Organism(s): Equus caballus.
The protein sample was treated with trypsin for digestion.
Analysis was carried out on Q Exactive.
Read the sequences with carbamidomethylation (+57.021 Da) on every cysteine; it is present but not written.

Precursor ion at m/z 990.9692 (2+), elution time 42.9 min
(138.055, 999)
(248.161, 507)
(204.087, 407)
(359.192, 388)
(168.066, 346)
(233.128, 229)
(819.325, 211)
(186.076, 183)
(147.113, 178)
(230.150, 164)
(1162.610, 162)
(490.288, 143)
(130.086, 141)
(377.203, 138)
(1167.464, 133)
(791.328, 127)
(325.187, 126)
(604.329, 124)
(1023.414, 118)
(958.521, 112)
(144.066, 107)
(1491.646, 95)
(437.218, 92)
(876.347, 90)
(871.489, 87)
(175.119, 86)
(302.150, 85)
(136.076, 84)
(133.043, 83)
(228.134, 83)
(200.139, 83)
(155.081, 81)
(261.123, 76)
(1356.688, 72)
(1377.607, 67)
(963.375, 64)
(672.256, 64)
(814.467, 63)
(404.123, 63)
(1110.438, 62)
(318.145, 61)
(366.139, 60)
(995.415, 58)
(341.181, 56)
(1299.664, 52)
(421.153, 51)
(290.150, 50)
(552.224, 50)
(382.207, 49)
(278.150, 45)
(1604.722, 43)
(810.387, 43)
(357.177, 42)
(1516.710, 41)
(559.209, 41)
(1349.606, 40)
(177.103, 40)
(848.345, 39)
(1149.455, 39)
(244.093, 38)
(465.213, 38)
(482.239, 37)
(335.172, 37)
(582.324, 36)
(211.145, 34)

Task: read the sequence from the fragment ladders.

The precursor m/z of 990.9692 at charge 2+ translates to a neutral mass of 1979.924 Da.

y ions in order from the C-terminus, measured from water plus a proton (19.018):
y1 147.113: +128.095 = K
y2 248.161: +101.048 = T
y3 377.203: +129.042 = E
y4 490.288: +113.085 = L/I
y5 604.329: +114.041 = N
y7 814.467: +210.138 = a gap that could be L/I + P
y8 871.489: +57.022 = G
y9 958.521: +87.032 = S
y11 1162.610: +204.089 = a gap that could be F + G
y12 1299.664: +137.054 = H
y13 1356.688: +57.024 = G
y14 1516.710: +160.022 = C(+57.02)
Step from the final y ion to the whole peptide (MH+): 464.22 = an unassigned stretch

With a proton (1.007) as the starting point, the b ladder from the N-terminus reads:
b 302.150: +301.143 = an unassigned stretch
b 465.213: +163.063 = Y
b 819.325: +354.112 = an unassigned stretch
b 876.347: +57.022 = G
b 1023.414: +147.067 = F
b 1110.438: +87.024 = S
b 1167.464: +57.026 = G
b 1377.607: +210.143 = a gap that could be L/I + P
b 1491.646: +114.039 = N
b 1604.722: +113.076 = L/I
Remainder from the last b ion to MH+ minus water: 358.20 = an unassigned stretch

These steps get as far as <gap 301.143>YCGHGFSG<gap 210.143>NLETK, leaving the gaps open. Each L may be isoleucine.

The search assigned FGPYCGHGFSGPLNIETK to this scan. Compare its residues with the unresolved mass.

Gap 301.143 -> FGP (301.143)
Gap 210.143 -> PL (210.137)
Peptide mass: 1979.920 Da (calculated).

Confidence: high
Labelled peaks: 248.161 -> y2, 359.192 -> y3-H2O, 233.128 -> PY-CO internal, 819.325 -> b7, 147.113 -> y1, 230.150 -> y2-H2O, 1162.610 -> y11, 490.288 -> y4, 130.086 -> y1-NH3, 377.203 -> y3, 1167.464 -> b11, 791.328 -> a7, 325.187 -> PLN internal, 604.329 -> y5, 1023.414 -> b9, 958.521 -> y9, 1491.646 -> b14, 437.218 -> a4, 876.347 -> b8, 871.489 -> y8, 302.150 -> b3, 136.076 -> Y immonium, 133.043 -> C(cam) immonium, 228.134 -> LN internal, 200.139 -> LN-CO internal, 155.081 -> GP internal, 261.123 -> PY internal, 1356.688 -> y13, 1377.607 -> b13, 672.256 -> PYCGHG internal, 814.467 -> y7, 1110.438 -> b10, 318.145 -> GPY internal, 995.415 -> a9, 1299.664 -> y12, 421.153 -> PYC internal, 382.207 -> GPLN internal, 1604.722 -> b15, 357.177 -> NIE internal, 1516.710 -> y14, 1349.606 -> a13, 177.103 -> a2, 848.345 -> a8, 1149.455 -> b11-H2O, 465.213 -> b4, 211.145 -> PL internal